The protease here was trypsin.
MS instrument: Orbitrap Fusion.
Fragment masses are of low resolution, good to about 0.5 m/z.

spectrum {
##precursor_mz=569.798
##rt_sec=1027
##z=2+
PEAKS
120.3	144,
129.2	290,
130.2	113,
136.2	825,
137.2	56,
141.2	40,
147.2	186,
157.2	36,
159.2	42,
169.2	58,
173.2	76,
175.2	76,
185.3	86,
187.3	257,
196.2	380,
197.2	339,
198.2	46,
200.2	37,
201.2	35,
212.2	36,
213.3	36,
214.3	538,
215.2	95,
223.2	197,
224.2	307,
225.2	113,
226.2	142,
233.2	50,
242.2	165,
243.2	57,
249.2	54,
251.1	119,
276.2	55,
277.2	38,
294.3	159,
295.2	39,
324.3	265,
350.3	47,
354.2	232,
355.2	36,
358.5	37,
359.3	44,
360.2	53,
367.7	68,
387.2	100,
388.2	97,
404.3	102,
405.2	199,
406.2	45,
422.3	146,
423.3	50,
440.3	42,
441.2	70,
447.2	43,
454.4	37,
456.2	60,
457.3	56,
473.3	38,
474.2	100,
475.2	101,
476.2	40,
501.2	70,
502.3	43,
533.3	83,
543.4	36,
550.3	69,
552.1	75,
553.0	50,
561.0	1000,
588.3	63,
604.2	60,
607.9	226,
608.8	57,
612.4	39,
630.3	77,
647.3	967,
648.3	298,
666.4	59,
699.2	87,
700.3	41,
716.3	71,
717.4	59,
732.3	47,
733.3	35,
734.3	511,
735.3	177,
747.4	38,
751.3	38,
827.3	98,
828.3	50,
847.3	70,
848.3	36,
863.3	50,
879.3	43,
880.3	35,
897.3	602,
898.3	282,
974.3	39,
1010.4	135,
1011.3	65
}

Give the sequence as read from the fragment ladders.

Given a precursor m/z of 569.798 and a charge of 2+, the neutral mass equals 1137.581 Da.

Series: y; read from: C-terminus; start: water plus a proton (19.018):
y1 147.2: +128.2 = K/Q
y2 294.3: +147.1 = F
y3 422.3: +128.0 = K/Q
y4 550.3: +128.0 = K/Q
y5 647.3: +97.0 = P
y6 734.3: +87.0 = S
y7 897.3: +163.0 = Y
y8 1010.4: +113.1 = L/I
Last y ion to whole peptide (MH+): 128.2 = K/Q

Beginning at a proton (1.007), read the b ions from the N-terminus:
b2 242.2: +241.2 = a mass that would fit K/Q + L/I
b3 405.2: +163.0 = Y

The matched peptide is QLYSPQQFK, calculated mass 1137.582 Da. The ladders do not distinguish L from I or K from Q.

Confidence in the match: near certain
Annotation: {"y1": 147.2, "y2": 294.3, "y3": 422.3, "y4": 550.3, "y5": 647.3, "y5^2": 324.3, "y6": 734.3, "y7": 897.3, "y8": 1010.4, "b2": 242.2, "b3": 405.2, "y1-H2O": 129.2, "y3-H2O": 404.3, "y4-NH3": 533.3, "y6-H2O": 716.3, "b2-H2O": 224.2, "b3-H2O": 387.2, "b4-H2O": 474.2, "b4-NH3": 475.2, "b6-H2O": 699.2, "b7-H2O": 827.3, "a2": 214.3, "prec-H2O^2": 561.0, "imm. F": 120.3, "imm. Y": 136.2, "b3+i": 406.2, "y3+i": 423.3, "b4-NH3+i": 476.2, "y5+i": 648.3, "y6+i": 735.3, "y7+i": 898.3, "y8+i": 1011.3}